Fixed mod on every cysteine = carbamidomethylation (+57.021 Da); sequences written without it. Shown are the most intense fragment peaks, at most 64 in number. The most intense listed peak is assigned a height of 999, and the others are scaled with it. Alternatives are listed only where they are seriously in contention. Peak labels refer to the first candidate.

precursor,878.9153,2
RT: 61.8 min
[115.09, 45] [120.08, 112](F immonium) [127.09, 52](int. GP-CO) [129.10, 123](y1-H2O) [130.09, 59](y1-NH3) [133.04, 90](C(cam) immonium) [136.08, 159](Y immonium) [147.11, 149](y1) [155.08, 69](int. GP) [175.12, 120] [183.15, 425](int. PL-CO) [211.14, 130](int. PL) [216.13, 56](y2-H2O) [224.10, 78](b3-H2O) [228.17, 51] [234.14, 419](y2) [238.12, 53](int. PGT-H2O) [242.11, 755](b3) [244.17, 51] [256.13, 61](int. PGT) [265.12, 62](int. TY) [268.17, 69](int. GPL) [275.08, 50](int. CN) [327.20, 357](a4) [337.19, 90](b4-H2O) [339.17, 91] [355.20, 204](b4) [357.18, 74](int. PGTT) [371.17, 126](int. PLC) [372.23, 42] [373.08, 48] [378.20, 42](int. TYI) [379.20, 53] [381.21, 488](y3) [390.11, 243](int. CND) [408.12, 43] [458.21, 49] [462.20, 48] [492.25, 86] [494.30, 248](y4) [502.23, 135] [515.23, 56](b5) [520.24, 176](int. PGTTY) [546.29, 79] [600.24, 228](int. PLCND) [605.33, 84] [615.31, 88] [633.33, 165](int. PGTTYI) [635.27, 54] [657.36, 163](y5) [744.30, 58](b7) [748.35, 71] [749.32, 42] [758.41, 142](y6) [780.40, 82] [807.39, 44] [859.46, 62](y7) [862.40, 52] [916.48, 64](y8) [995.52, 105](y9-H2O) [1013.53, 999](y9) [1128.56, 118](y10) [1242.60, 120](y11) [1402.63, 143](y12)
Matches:
* SGPLCNDPGTTYIFSK (prob. 99%)
Chemical formula: C77H117N19O26S | Calculated monoisotopic mass: 1755.8138 Da | Precursor mass error: +1.3 ppm | Intensity explained: 84% | Bonds covered: 13 of 15 | Protein match: Neurexin-1 (NRXN1, Q9ULB1) | Location: 1115-1130 | Organism: Homo sapiens | Measured neutral mass: 1755.816 Da | Order not fixed by the main ion series: S1-P3

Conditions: The sample was obtained from Homo sapiens. Experimental condition: clinical group: histologically normal; time: adult; material: frontal cortex; extract: basic reversed-phase peptide fractionation; method: basic reversed-phase fractionation, LTQ Orbitrap Elite; fraction: 11. Ion dissociation was performed by HCD.